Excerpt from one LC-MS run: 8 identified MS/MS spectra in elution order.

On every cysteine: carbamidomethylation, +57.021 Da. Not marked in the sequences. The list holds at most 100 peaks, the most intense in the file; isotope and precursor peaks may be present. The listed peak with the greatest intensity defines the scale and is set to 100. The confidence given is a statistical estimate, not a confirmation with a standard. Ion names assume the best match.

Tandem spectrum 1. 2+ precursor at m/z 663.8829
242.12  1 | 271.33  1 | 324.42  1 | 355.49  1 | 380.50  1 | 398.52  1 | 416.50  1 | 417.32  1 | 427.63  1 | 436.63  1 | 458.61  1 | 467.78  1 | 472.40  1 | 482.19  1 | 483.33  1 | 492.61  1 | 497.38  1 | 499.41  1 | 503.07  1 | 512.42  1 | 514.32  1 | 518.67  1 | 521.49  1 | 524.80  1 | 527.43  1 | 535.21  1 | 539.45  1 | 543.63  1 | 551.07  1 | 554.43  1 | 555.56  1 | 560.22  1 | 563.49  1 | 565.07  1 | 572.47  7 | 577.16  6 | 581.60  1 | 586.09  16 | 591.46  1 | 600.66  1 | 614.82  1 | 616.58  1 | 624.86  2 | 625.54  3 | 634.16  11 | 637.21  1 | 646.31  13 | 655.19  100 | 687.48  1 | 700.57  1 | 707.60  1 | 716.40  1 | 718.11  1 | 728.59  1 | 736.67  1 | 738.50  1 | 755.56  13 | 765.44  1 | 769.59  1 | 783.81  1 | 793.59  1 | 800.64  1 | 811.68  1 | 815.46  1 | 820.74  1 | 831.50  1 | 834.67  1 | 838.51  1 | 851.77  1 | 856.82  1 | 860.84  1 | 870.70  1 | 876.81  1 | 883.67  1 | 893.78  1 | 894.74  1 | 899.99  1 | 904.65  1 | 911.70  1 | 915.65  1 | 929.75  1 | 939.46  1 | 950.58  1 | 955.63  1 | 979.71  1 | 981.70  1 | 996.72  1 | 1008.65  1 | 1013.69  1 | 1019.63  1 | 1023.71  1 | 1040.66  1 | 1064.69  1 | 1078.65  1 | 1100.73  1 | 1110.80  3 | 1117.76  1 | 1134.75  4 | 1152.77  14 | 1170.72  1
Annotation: y4+ at 572.47; b6+ at 755.56; b9+ at 1152.77; b9++ at 577.16; b9-H2O+ at 1134.75; precursor-H2O++ at 655.19
Candidate: LQRELDQLRR [0.90]

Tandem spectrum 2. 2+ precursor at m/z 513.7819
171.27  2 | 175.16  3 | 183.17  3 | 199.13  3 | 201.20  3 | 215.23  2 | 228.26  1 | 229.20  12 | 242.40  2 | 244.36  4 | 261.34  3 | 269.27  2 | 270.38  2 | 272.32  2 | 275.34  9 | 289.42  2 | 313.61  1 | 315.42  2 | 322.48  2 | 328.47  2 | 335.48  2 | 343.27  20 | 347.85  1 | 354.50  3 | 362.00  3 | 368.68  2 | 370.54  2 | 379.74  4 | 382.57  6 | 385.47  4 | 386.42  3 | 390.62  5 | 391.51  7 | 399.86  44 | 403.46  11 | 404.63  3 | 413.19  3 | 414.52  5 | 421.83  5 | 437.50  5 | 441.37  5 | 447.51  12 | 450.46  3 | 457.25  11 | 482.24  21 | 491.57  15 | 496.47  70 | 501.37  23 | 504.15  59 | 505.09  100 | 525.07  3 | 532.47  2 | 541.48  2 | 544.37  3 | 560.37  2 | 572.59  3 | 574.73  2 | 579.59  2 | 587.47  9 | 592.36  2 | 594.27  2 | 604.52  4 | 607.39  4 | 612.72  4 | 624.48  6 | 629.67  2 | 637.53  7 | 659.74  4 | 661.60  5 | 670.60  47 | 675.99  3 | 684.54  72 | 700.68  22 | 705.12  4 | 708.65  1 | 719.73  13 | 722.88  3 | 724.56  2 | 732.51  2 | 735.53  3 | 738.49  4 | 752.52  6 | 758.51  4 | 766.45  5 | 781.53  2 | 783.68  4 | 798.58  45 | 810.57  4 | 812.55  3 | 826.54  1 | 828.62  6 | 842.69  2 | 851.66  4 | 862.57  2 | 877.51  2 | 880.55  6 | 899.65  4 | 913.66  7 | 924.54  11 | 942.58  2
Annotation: y3+ at 275.34; y4+ at 403.46; y6+ at 587.47; y7+ at 684.54; y8+ at 798.58; y8++ at 399.86; y9+ at 913.66; y9++ at 457.25; b2+ at 229.20; b3+ at 343.27; b6+ at 624.48; b7+ at 752.52; b9+ at 880.55; b6-NH3+ at 607.39; b7-NH3+ at 735.53; b9-H2O+ at 862.57; precursor-H2O++ at 505.09; y4+ 13C at 404.63
Candidate: LDNPALQGAK [0.99]

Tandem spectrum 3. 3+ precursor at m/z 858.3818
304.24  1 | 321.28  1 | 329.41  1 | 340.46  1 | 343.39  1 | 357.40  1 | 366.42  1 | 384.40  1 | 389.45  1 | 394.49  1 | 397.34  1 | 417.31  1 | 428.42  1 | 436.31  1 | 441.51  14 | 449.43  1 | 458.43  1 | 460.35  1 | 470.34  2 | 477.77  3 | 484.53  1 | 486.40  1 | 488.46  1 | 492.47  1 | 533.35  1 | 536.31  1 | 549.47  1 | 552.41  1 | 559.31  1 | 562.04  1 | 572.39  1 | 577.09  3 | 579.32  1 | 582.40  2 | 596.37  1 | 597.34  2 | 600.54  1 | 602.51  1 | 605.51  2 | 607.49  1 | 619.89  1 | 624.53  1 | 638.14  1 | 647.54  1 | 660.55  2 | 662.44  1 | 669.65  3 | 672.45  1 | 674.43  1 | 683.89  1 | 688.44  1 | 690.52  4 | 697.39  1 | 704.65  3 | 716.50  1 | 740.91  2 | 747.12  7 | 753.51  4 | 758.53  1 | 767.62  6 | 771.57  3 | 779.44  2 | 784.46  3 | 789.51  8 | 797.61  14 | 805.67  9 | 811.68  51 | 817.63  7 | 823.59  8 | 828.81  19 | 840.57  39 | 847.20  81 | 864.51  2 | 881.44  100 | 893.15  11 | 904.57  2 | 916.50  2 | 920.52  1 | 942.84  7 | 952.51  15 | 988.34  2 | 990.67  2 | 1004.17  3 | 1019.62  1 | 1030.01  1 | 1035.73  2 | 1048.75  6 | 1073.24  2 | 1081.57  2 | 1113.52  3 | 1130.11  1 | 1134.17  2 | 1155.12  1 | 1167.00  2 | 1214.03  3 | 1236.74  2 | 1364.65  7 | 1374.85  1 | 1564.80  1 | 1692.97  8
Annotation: y4+ at 582.40; y6+ at 784.46; y7+ at 881.44; y7++ at 441.51; y8+ at 952.51; y9+ at 1081.57; y10++ at 605.51; y11++ at 669.65; y15++ at 893.15; y16++ at 942.84; y18++ at 1048.75; b6+ at 690.52; b7+ at 789.51; b11+ at 1236.74; b12+ at 1364.65; b13++ at 747.12; b14++ at 811.68; b15+ at 1692.97; b15++ at 847.20; b20++ at 1134.17; b21++ at 1214.03; y21-H2O+++ at 823.59; b7-H2O+ at 771.57
Candidate: STCEVLVTM(ox)QAQKEAPSDM(ox)QCK [0.99]

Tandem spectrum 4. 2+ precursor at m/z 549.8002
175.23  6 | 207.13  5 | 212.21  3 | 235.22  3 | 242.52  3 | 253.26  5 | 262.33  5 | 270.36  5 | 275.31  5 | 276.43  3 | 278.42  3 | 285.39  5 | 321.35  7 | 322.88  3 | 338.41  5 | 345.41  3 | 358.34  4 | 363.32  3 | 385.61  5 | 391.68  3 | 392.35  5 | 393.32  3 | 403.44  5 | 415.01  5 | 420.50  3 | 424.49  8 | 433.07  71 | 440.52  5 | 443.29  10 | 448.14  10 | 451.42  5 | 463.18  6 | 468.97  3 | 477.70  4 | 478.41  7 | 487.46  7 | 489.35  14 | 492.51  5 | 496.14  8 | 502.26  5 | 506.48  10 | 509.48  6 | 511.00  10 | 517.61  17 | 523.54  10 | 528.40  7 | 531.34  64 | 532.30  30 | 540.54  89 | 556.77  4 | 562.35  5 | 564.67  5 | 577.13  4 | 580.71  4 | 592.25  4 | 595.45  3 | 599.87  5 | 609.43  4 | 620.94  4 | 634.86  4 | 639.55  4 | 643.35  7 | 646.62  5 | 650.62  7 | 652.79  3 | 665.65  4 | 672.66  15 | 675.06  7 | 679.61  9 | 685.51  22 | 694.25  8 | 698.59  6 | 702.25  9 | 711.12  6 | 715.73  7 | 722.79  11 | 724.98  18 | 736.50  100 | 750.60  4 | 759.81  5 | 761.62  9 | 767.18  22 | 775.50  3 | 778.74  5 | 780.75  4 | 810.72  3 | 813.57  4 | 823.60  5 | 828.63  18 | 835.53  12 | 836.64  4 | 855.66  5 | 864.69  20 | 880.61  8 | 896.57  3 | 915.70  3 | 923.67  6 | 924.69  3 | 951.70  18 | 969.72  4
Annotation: y1+ at 175.23; y2+ at 338.41; y3+ at 451.42; y5+ at 679.61; y6+ at 736.50; y7+ at 864.69; y7++ at 433.07; y8++ at 506.48; b2+ at 235.22; b3+ at 363.32; b4+ at 420.50; b7+ at 761.62; b3-H2O+ at 345.41; b4-NH3+ at 403.44; b5-H2O+ at 531.34; precursor-H2O++ at 540.54; b5-H2O+ 13C at 532.30
Candidate: SFKGEVLYR [0.99]

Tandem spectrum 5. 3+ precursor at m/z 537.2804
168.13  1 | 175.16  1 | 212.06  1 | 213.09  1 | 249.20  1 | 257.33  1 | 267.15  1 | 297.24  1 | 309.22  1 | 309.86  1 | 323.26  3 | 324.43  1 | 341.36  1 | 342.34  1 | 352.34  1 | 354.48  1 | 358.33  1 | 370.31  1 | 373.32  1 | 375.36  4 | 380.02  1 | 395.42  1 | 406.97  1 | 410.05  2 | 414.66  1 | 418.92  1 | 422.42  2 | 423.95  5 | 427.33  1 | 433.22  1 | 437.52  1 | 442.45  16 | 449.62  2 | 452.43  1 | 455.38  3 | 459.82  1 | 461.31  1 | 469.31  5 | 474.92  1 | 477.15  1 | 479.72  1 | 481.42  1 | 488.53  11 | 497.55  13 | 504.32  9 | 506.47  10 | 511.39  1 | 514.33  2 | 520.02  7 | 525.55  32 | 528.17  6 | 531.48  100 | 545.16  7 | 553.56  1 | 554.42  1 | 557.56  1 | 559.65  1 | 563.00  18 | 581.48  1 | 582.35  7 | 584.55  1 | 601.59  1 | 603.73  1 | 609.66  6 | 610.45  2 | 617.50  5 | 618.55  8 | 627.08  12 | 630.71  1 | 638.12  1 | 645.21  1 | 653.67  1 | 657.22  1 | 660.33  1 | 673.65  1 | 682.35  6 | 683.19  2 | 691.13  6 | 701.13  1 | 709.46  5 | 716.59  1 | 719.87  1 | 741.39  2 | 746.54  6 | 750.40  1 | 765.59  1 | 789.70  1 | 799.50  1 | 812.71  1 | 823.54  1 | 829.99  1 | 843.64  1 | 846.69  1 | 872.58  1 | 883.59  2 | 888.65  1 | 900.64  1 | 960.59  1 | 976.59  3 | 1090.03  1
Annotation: y3+ at 375.36; y4+ at 504.32; y5+ at 617.50; y6+ at 746.54; y7++ at 442.45; y8++ at 506.47; y9++ at 563.00; y10++ at 627.08; y11++ at 691.13; b4-NH3+ at 469.31; b5-NH3+ at 582.35; b7-H2O++ at 423.95; b8-NH3+ at 976.59; b8-H2O++ at 488.53; b8++ or y8-H2O++ at 497.55; precursor-H2O+++ at 531.48
Candidate: QTQQLQHELETVR [0.99]

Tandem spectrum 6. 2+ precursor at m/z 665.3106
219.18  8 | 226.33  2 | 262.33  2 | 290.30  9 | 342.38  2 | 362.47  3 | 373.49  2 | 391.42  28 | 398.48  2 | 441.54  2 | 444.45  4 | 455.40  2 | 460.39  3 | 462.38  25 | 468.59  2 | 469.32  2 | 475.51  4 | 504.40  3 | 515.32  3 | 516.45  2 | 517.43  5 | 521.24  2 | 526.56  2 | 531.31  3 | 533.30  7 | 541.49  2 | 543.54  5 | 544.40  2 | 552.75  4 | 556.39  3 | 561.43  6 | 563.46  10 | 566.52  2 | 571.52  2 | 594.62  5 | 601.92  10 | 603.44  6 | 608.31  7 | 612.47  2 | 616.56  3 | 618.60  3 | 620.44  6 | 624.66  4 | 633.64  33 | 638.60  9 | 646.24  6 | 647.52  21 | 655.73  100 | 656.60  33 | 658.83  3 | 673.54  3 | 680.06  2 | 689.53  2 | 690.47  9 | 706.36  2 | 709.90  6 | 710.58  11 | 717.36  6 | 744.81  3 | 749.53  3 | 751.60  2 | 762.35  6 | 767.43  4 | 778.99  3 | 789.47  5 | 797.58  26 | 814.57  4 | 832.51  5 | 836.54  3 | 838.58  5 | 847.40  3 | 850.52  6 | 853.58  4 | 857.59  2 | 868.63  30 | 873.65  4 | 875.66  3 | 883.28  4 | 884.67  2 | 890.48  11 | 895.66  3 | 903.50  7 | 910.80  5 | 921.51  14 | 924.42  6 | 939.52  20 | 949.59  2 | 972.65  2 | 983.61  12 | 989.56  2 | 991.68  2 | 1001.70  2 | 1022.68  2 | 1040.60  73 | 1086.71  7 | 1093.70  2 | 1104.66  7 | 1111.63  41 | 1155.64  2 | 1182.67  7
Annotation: y3+ at 391.42; y5+ at 563.46; y6+ at 710.58; y7+ at 797.58; y8+ at 868.63; y9+ at 983.61; y10+ at 1040.60; y11+ at 1111.63; y11++ at 556.39; y12+ at 1182.67; b2+ at 219.18; b3+ at 290.30; b6+ at 533.30; b7+ at 620.44; b8+ at 767.43; b10+ at 939.52; y10-H2O+ at 1022.68; b6-H2O+ at 515.32; b10-H2O+ at 921.51; y4+ or b5+ at 462.38
Candidate: M(ox)AAGDASFTAPFK [0.99]

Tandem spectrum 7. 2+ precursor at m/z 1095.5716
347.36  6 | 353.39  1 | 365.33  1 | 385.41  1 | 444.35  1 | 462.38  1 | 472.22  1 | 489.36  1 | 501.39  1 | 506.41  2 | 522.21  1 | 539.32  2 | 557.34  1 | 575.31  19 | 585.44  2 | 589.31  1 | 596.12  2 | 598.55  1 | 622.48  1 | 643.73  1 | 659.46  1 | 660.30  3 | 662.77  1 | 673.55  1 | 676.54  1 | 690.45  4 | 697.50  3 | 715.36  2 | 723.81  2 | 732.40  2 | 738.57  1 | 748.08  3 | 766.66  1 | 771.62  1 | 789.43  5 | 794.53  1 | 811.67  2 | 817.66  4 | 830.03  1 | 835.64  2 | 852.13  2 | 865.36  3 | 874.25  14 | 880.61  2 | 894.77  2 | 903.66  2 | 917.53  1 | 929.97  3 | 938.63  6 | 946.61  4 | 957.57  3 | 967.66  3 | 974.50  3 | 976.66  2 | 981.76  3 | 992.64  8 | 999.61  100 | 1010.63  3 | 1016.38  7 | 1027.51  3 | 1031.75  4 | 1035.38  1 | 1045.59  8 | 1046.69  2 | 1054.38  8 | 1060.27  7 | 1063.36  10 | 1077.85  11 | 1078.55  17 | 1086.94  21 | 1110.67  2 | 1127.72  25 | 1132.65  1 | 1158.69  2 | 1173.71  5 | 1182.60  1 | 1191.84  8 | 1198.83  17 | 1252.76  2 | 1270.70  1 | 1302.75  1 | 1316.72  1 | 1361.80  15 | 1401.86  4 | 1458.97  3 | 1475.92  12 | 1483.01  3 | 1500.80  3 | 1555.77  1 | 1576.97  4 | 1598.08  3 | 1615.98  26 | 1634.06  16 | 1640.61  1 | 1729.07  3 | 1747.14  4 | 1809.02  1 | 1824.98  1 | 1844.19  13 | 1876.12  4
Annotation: y3+ at 347.36; y5+ at 575.31; y6+ at 690.45; y7+ at 789.43; y9+ at 999.61; y10+ at 1127.72; y11+ at 1198.83; y12+ at 1361.80; y13+ at 1475.92; y14+ at 1576.97; y15+ at 1634.06; y15++ at 817.66; y16+ at 1747.14; y16++ at 874.25; y17+ at 1876.12; y17++ at 938.63; y20++ at 1060.27; b8+ at 715.36; b10+ at 992.64; b11+ at 1063.36; b12+ at 1191.84; b14+ at 1401.86; b15+ at 1500.80; b16+ at 1615.98; b18+ at 1844.19; y9-H2O+ at 981.76; y13-NH3+ at 1458.97; b8-H2O+ at 697.50; b9-H2O+ at 811.67; b10-H2O+ at 974.50; b11-H2O+ at 1045.59; b12-H2O+ at 1173.71; b15-H2O+ at 1483.01; b16-H2O+ at 1598.08; precursor-H2O++ at 1086.94
Candidate: ASGVELGTNYAKPIVDIDTAR [0.99]

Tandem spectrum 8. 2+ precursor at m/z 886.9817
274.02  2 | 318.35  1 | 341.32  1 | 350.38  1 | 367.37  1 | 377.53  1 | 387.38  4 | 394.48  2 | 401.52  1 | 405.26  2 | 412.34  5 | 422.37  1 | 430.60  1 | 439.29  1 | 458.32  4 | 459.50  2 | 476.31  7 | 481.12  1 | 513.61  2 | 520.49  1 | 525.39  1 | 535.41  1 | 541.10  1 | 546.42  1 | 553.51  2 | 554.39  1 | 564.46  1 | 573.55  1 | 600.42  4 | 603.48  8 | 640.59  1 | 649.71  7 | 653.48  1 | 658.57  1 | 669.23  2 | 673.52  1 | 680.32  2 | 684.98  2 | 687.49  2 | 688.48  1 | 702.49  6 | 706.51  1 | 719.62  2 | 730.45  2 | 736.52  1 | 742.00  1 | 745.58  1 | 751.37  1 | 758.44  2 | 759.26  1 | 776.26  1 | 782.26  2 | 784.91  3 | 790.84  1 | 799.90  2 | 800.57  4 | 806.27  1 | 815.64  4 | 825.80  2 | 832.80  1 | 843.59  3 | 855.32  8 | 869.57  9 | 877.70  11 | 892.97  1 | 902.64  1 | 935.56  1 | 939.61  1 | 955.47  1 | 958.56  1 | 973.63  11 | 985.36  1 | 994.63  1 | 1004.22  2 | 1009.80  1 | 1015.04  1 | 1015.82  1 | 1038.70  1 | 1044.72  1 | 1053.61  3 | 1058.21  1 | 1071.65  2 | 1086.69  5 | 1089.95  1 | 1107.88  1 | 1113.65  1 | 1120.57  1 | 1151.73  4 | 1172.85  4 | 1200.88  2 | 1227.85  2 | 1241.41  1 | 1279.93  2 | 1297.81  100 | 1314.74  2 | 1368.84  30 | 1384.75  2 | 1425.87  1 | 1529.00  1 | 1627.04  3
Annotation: y7+ at 603.48; y8+ at 702.49; y9+ at 815.64; y11+ at 973.63; y12+ at 1086.69; y13+ at 1200.88; y14+ at 1297.81; y14++ at 649.71; y15+ at 1368.84; y15++ at 684.98; y17++ at 784.91; b5+ at 476.31; b7+ at 687.49; b8+ at 800.57; b11+ at 1071.65; b18+ at 1627.04; b4-H2O+ at 387.38; b5-H2O+ at 458.32; b11-H2O+ at 1053.61; y10-NH3+ or b9-H2O+ at 869.57; precursor-H2O++ at 877.70; b7+ 13C at 688.48
Candidate: M(ox)GSIAPNLSAIVGSAVAAK [0.99]

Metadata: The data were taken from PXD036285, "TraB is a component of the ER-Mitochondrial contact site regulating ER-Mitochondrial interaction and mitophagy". Sample source (organism): Arabidopsis thaliana. Tandem affinity purification of a tagged ER protein (VAP27-1) from Arabidopsis cell suspension cultures to find interacting proteins, including the mitochondrial TraB family protein. The sample: material: cell suspension culture; strain: PSB-D. Digested with trypsin. The instrument was LTQ Orbitrap Velos. Fragment tolerance: 0.5 m/z.